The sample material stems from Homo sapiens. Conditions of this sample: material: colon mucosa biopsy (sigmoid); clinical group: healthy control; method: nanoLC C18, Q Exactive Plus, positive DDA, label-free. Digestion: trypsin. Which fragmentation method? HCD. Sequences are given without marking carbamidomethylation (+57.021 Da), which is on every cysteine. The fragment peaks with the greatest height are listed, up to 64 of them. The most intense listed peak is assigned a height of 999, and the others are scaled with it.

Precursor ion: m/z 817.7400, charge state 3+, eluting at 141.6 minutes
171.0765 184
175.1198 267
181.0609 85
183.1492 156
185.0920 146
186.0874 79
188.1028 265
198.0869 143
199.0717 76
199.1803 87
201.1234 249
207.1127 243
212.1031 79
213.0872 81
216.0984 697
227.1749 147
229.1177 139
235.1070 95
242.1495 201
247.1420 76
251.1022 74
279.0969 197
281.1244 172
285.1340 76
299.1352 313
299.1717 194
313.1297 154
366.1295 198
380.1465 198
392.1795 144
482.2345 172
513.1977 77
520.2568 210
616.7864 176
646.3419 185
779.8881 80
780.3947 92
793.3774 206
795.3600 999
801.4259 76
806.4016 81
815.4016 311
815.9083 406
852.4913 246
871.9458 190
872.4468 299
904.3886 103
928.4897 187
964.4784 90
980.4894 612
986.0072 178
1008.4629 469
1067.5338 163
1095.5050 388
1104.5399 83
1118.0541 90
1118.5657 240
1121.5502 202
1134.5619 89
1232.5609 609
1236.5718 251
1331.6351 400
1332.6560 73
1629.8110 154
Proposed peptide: NTTYDLIANIVHDGKPSEGSYR isolated at M+1
Est. probability: 0.90
Modifications: none; Matched intensity: 69%; Protein's organism: Homo sapiens
Peak identities: y1 +R (175.12), y4 +GSY (482.23), y7 +PSE (795.36), y9 +GK (980.49), y10 +D (1095.51), y11 +H (1232.56), y11++ (616.79), y12 +V (1331.64), y14++ +NI (779.89), y15 +A (1629.81), y15++ (815.40), y16++ +I (871.95), y17++ +L (928.49), y18++ +D (986.01), y19++ +Y (1067.53), y20++ +T (1118.05), b2 +NT (216.10), y15-H2O++ (806.40), b2-H2O (198.09), b2-NH3 (199.07), b3-H2O (299.14), a2 (188.10), int(PS) (185.09), int(AN) (186.09), int(LI-CO) (199.18), int(DL-CO) (201.12), int(LI) (227.17), int(DL) (229.12), int(SY) (251.10), int(YD) (279.10), int(IAN) (299.17), int(TYD) (380.15), int(YDL) (392.18), y14++ 13C (780.39), y15++ 13C (815.91), y16++ 13C (872.45), y20++ 13C (1118.57)